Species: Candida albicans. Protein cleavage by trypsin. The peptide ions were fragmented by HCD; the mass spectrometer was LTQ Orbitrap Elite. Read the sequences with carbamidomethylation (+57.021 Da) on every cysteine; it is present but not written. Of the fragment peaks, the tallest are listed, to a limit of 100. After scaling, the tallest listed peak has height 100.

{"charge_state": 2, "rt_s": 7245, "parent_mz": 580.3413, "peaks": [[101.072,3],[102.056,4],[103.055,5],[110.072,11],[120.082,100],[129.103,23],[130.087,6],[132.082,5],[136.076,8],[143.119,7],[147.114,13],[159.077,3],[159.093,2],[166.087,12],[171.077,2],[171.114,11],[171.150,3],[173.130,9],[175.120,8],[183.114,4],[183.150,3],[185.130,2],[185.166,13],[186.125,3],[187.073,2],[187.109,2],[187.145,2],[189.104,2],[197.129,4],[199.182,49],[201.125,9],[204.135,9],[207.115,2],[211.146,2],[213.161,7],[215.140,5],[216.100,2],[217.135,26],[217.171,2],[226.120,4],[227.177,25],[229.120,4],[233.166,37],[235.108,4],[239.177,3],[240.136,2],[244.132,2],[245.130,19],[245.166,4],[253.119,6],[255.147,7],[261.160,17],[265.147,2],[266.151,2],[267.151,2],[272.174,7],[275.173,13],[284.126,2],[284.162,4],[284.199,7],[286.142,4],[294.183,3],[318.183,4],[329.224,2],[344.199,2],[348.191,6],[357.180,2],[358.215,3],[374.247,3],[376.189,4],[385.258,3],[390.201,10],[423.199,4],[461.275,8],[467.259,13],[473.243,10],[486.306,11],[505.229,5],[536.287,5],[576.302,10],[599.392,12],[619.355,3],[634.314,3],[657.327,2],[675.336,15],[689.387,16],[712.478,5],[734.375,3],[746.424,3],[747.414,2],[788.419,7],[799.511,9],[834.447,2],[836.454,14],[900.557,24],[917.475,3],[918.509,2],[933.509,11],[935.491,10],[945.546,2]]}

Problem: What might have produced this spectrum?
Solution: LLPFIDLSNK
Est. probability: 99%
Competing matches: none in contention

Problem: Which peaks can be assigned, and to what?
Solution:
120.082: imm(F)
199.182: a2
227.177: b2
129.103: y1-18
261.160: y2
689.387: y6
836.454: y7
467.259: y8(2+)
147.114: y1
933.509: y8
576.302: y5
473.243: internal-PFID
461.275: y4
348.191: y3
130.087: y1-17
376.189: internal-FID
358.215: internal-LPF
244.132: y2-17
Another precursor seems to contribute: FLTSLITIPR [z=2] - y1 175.120, y2 272.174, y3 385.258, y4 486.306, y5 599.392, y6 712.478, y7 799.511, y8 900.557